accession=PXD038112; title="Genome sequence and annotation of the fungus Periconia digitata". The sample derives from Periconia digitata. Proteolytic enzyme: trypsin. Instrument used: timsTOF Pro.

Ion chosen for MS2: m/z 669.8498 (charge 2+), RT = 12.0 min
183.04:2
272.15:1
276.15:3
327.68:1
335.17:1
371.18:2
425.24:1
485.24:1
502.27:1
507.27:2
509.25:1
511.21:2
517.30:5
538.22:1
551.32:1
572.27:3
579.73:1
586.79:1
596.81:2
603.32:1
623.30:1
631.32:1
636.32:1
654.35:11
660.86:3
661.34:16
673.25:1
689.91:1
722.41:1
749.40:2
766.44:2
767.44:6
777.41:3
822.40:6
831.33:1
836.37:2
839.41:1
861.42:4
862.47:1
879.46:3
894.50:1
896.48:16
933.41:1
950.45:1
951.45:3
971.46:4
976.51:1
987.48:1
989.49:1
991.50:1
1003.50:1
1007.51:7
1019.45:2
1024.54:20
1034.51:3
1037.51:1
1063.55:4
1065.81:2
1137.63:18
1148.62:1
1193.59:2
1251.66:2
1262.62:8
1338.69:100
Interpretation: SNIQEIHQIEK
Posterior probability: 99%
Modified residues: none; Monoisotopic mass: 1337.6939 Da; Bond coverage: 10 of 10; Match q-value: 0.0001; Protein match: Dicer-like protein 2 (PDIGIT_LOCUS14890, A0A9W4XV03); Measured neutral mass: 1337.685 Da; Order taken from the database: none
Peak labels: 276.15 -> y_2, 327.68 -> y_5++, 517.30 -> y_4, 572.27 -> b_5, 596.81 -> b_10++, 654.35 -> y_5, 660.86 -> p-H2O++, 661.34 -> p-NH3++, 767.44 -> y_6, 822.40 -> b_7, 879.46 -> y_7-NH3, 896.48 -> y_7, 950.45 -> b_8, 1007.51 -> y_8-NH3, 1024.54 -> y_8, 1063.55 -> b_9, 1137.63 -> y_9, 1251.66 -> y_10, 1338.69 -> p